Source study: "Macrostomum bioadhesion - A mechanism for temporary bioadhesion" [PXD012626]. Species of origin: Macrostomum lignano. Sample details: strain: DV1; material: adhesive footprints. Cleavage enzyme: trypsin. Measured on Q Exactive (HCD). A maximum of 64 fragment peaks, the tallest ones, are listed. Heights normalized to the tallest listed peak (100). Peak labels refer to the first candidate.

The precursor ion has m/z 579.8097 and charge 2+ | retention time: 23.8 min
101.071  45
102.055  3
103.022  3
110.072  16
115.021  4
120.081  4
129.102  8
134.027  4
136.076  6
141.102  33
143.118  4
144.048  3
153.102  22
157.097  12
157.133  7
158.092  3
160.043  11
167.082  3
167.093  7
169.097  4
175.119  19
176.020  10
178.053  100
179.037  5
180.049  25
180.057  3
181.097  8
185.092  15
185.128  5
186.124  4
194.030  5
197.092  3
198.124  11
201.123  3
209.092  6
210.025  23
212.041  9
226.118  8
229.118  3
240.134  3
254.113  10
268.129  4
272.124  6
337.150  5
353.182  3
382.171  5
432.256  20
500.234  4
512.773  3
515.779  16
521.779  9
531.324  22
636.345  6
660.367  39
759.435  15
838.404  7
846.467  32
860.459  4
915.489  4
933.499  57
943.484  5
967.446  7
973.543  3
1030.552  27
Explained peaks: 175.119 (y1 +R) | 432.256 (y4 +GTV) | 531.324 (y5 +V) | 660.367 (y6 +E) | 759.435 (y7 +V) | 846.467 (y8 +S) | 933.499 (y9 +S) | 1030.552 (y10 +P) | 515.779 (y10 2+) | 226.118 (b2 +(+57.02)-AP) | 158.092 (y1-NH3) | 915.489 (y9-H2O) | 382.171 (b4-H2O) | 101.071 (a1) | 198.124 (a2) | 129.102 (int VG-CO) | 157.097 (int VG) | 167.082 (int PS-H2O) | 185.092 (int PS) | 201.123 (int TV) | 229.118 (int VE) | 254.113 (int PSS-H2O) | 272.124 (int PSS) | 500.234 (int PSSVE) | 102.055 (imm. E)
Assignment: (+57.02)-APSSVEVGTVR
Confidence in the match: 75%
Precursor neutral mass: 1157.605 Da